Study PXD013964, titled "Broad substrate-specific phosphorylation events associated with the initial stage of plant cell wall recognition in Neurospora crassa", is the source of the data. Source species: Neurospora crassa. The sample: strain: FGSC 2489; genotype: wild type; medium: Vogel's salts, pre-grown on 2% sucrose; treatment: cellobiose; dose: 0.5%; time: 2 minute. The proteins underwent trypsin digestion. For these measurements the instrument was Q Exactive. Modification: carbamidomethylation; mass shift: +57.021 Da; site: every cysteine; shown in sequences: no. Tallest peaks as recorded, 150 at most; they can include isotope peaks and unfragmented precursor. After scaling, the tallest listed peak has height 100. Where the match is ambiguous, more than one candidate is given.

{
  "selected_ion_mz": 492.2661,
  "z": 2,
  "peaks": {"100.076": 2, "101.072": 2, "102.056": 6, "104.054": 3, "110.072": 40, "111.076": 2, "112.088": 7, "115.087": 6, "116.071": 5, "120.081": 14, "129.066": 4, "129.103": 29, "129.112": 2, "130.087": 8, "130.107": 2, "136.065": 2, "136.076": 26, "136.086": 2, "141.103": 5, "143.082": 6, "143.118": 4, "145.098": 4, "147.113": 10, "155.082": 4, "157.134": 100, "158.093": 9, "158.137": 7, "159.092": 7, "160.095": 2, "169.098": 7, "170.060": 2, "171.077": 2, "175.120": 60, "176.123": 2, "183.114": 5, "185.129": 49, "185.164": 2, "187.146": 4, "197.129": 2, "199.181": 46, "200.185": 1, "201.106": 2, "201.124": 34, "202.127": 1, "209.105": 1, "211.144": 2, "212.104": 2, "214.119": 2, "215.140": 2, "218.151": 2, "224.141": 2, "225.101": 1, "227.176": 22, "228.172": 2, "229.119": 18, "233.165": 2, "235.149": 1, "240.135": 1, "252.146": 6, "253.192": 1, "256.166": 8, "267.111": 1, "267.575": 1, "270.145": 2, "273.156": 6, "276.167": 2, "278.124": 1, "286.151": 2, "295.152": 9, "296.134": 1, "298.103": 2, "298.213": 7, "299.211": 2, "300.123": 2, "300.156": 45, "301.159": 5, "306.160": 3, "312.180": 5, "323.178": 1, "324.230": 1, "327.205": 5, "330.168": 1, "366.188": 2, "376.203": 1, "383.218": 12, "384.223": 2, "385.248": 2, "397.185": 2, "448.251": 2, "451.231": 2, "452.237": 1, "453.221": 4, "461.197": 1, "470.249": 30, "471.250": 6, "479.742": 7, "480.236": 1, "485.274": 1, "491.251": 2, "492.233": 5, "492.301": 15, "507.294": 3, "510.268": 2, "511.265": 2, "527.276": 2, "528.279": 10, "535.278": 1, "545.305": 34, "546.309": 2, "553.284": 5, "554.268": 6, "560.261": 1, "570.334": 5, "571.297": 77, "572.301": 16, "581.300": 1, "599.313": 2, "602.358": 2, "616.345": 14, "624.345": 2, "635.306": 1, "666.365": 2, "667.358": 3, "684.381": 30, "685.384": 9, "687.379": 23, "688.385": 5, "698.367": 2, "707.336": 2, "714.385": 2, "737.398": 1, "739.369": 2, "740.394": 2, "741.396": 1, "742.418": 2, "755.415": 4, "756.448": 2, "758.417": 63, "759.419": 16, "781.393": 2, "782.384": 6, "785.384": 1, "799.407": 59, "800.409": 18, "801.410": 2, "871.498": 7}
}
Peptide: ALDITSAHR
Probability: 0.99
Other contenders: none found
Mods: none; Calculated mass: 982.5196 Da; Precursor mass error: -2.0 ppm; Bonds covered: 7 of 8; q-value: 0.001; Species: Neurospora crassa; Order taken from the database: A1-L2
Labelled peaks: 110.072 imm(H), 111.076 imm(H) isotope, 112.088 imm(R-NH3), 157.134 a(2), 158.093 y(1)-NH3, 158.137 a(2) isotope, 175.120 y(1), 176.123 y(1) isotope, 185.129 b(2), 187.146 int(IT-CO), 197.129 int(IT-H2O), 201.124 int(LD-CO), 202.127 int(LD-CO) isotope, 209.105 int(AH), 215.140 int(IT), 229.119 int(LD), 278.124 int(SAH-H2O), 286.151 y(5) 2+, 295.152 y(2)-NH3, 296.134 int(SAH), 300.156 b(3), 301.159 b(3) isotope, 312.180 y(2), 330.168 int(DIT), 366.188 y(3)-NH3, 383.218 y(3), 384.223 y(3) isotope, 397.185 int(TSAH), 452.237 y(4)-H2O, 453.221 y(4)-NH3, 470.249 y(4), 471.250 y(4) isotope, 553.284 y(5)-H2O, 554.268 y(5)-NH3, 571.297 y(5), 572.301 y(5) isotope, 666.365 y(6)-H2O, 667.358 y(6)-NH3, 684.381 y(6), 685.384 y(6) isotope, 781.393 y(7)-H2O, 782.384 y(7)-NH3, 799.407 y(7), 800.409 y(7) isotope, 801.410 y(7) 2nd isotope